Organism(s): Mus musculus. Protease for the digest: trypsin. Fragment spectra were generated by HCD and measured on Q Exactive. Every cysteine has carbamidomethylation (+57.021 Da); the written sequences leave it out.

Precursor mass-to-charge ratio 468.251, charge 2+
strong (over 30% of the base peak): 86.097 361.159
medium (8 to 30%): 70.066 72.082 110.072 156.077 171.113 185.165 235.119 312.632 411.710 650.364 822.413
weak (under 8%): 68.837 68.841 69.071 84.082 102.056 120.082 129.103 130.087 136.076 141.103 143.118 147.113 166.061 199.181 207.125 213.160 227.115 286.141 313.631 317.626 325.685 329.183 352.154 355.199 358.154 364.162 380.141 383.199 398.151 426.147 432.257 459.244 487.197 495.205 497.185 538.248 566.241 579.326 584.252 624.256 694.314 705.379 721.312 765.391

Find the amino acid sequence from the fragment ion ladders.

Charge 2+ and m/z 468.251 put the neutral mass of the precursor at 934.487 Da.

y ladder from the C-terminus, baseline water + proton = 19.018:
y1 147.113: +128.095 = K
y3 432.257: +285.144 = tentatively E + R, or V + W, order unknown
y4 579.326: +147.069 = F
y5 650.364: +71.038 = A
y6 765.391: +115.027 = D
y7 822.413: +57.022 = G
From the final y ion to the full peptide (MH+): 113.08 = L/I

b series from the N-terminal end, starting value H+ (1.007):
b2 171.113: +170.106 = tentatively A + V, or G + L/I, order unknown
b3 286.141: +115.028 = D

So far the sequence reads LGDAF[285.144]K, with masses in place of the unread parts. L = Leu or Ile.

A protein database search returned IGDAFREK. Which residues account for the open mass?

285.144 = RE (calculated 285.144)
The whole peptide comes to 934.487 Da, against 934.487 measured.

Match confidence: confident, 99%
Matched peaks:
imm. K-NH3: 84.082
imm. L/I: 86.097
imm. E: 102.056
imm. F: 120.082
y1-H2O: 129.103
y1-NH3: 130.087
a2: 143.118
y1: 147.113
b2: 171.113
b3: 286.141
y5++: 325.685
y6++: 383.199
y7++: 411.710
y3: 432.257
precursor-H2O++: 459.244
y4: 579.326
y5: 650.364
y6: 765.391
y7: 822.413